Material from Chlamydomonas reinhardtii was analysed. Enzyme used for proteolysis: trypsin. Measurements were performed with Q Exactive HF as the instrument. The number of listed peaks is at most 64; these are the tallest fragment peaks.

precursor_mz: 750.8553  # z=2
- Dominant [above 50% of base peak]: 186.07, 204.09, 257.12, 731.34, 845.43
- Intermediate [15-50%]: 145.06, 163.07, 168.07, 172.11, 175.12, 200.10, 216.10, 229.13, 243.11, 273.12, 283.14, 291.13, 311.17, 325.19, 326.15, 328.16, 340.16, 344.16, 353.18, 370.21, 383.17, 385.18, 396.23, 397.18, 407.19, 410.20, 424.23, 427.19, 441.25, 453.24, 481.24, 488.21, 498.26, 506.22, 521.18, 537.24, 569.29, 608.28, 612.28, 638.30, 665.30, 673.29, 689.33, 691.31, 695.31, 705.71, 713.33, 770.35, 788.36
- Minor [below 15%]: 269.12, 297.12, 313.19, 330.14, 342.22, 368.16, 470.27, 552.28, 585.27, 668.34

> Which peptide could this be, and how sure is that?
1. GAQAGLASGGPGAGTGGAGS, probability 0.99

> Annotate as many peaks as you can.
y2-H2O at 145.06; y2 at 163.07; int(AQ-CO) at 172.11; int(AQ) at 200.10; y3-H2O at 216.10; a3 at 229.13; int(GGAG) at 243.11; b3 at 257.12; int(GGPG) at 269.12; y4-H2O at 273.12; int(GPGA) at 283.14; y4 at 291.13; int(AGLA) at 313.19; b4 at 328.16; y5-H2O at 330.14; b5-NH3 at 368.16; int(QAGL) at 370.21; b5 at 385.18; a6 at 470.27; b6-NH3 at 481.24; y7-H2O at 488.21; b6 at 498.26; y7 at 506.22; b7-NH3 at 552.28; b7 at 569.29; y10-H2O at 713.33; y10 at 731.34; y11-H2O at 770.35; y11 at 788.36

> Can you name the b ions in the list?
b3, b4, b5, b6 and b7.

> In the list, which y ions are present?
y2, y4, y7, y10 and y11.

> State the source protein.
UDP-glucose 6-dehydrogenase (CHLRE_12g532450v5, A0A2K3D4X2), residues 572 to 591.

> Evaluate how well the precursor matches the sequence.
Referenced to the computed m/z of 750.8555, the error is -0.3 ppm.